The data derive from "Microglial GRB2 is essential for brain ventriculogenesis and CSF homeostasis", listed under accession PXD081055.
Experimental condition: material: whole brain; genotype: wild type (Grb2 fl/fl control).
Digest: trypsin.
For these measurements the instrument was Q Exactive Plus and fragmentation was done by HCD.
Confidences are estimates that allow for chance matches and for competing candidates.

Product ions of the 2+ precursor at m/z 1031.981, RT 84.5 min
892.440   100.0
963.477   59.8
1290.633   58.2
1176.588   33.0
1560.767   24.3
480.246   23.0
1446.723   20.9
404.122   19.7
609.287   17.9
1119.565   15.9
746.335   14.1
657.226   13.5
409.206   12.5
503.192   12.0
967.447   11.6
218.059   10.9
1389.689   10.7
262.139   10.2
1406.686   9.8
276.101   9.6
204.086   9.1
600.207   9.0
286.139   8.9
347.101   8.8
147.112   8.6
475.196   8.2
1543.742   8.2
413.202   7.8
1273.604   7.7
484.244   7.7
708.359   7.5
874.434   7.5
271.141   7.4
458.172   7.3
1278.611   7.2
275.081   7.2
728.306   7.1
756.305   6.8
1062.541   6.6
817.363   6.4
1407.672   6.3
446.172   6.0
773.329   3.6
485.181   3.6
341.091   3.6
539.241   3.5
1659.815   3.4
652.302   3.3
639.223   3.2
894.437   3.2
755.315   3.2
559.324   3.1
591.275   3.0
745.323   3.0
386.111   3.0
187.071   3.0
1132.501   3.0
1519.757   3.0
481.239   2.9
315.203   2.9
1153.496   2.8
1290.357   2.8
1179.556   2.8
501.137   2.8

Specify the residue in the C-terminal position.
K, lysine.

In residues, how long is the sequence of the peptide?
Residues: 21.

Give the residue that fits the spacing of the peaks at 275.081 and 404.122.
A residue mass of 129.043, that of glutamate (E), matches the observed gap of 129.041.

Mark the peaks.
ion	m/z
y(1)	147.112
y(2)	262.139
y(3)	409.206
y(4)	480.246
y(5)	609.287
y(6)	708.359
y(8)	892.440
y(9)	963.477
y(10)	1062.541
y(11)	1119.565
y(12)	1176.588
y(13)	1290.633
y(14)	1389.689
y(15)	1446.723
y(16)	1560.767
y(17)	1659.815
b(2)	218.059
b(3)	275.081
b(4)	404.122
b(5)	503.192
b(8)	773.329
y(5)-H2O	591.275
y(8)-H2O	874.434
y(13)-NH3	1273.604
y(16)-NH3	1543.742
b(4)-H2O	386.111
b(5)-H2O	485.181
b(6)-NH3	600.207
b(7)-NH3	657.226
b(8)-H2O	755.315
b(8)-NH3	756.305
b(13)-H2O	1153.496
a(5)	475.196
a(8)	745.323
internal GE	187.071
internal VNG	271.141
internal GEV	286.139
internal C[Carbamidomethyl]GE	347.101
internal PSVE	413.202
internal C[Carbamidomethyl]GEV	446.172

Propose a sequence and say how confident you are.
* GC[Carbamidomethyl]GEVNGVNGGVAPSVEAFDK (99%)

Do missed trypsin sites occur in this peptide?
None present.

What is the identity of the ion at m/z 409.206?
The peak at m/z 409.206 is assigned to y(3), which represents the last 3 residues (FDK), charge 1+.

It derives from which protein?
Adenylyl cyclase-associated protein 2 (Cap2, Q9CYT6), residues 31 to 51.

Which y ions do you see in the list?
y1, y2, y3, y4, y5, y6, y8, y9, y10, y11, y12, y13, y14, y15, y16 and y17.